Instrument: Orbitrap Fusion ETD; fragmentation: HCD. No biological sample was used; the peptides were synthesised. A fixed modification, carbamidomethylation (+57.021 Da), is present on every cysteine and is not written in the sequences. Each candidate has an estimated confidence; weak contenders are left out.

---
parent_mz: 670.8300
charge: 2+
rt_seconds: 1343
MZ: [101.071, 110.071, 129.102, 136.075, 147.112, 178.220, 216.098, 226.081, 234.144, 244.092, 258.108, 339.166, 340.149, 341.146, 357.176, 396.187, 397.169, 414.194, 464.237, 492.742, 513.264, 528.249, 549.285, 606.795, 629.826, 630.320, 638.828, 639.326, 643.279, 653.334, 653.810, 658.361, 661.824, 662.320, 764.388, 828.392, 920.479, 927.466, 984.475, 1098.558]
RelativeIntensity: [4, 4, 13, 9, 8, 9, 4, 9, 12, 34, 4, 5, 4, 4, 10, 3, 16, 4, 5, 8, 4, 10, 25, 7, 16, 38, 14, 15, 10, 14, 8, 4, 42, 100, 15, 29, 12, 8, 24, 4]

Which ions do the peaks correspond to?
147.112	y1 +K
234.144	y2 +S
528.249	y4 +FM[+15.9949]
643.279	y5 +D
828.392	y7 +GK
927.466	y8 +V
464.237	y8^2+
984.475	y9 +G
492.742	y9^2+
549.285	y10^2+ +I
606.795	y11^2+ +D
244.092	b2 +QD
357.176	b3 +I
414.194	b4 +G
513.264	b5 +V
129.102	y1-H2O
764.388	y7-CH4SO
920.479	y9-CH4SO
226.081	b2-H2O
339.166	b3-H2O
340.149	b3-NH3
396.187	b4-H2O
397.169	b4-NH3
101.071	a1
216.098	a2
638.828	precursor-CH4SO^2+
661.824	precursor-H2O^2+
662.320	precursor-NH3^2+
639.326	precursor-CH4SO^2+ 13C

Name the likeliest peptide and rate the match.
QDIGVGKDFM[+15.9949]SK (0.99)

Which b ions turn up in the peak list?
b2, b3, b4 and b5.

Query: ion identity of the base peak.
m/z 662.320, ion precursor-NH3^2+, the whole peptide after loss of ammonia.